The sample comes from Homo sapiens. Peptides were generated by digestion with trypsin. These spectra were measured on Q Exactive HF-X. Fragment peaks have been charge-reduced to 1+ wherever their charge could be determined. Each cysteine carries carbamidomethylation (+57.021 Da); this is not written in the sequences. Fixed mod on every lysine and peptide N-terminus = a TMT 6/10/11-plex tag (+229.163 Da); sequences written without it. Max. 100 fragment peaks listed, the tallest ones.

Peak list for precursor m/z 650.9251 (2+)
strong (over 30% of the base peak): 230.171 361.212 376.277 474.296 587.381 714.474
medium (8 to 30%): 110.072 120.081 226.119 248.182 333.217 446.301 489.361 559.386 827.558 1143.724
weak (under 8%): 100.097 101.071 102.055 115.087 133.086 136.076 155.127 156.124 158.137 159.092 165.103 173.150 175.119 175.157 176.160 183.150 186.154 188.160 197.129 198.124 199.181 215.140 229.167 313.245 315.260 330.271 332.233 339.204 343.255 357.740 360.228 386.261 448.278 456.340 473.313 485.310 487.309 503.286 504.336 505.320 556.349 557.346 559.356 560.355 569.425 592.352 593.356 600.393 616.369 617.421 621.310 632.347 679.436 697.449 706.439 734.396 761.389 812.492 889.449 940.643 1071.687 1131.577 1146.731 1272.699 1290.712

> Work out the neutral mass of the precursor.
1299.836 Da [(m/z − 1.00728) × 2].

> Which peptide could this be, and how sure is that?
MLIPQLK
Confidence: 0.99

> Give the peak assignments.
101.071 = Imm-Q, 198.124 = internal PQ-CO, 226.119 = internal PQ, 230.171 = cleaved tag, 333.217 = a1, 339.204 = internal IPQ, 357.740 = y4^2+, 361.212 = b1, 376.277 = y1, 446.301 = a2, 474.296 = b2, 489.361 = y2, 559.386 = a3, 587.381 = b3, 600.393 = y3-NH3, 617.421 = y3, 697.449 = y4-NH3, 714.474 = y4, 812.492 = b5, 827.558 = y5, 940.643 = y6

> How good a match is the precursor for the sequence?
The error is +0.2 ppm, given a calculated m/z of 650.9250.

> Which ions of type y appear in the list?
y1, y2, y3, y4, y5 and y6.

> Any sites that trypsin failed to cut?
None were missed.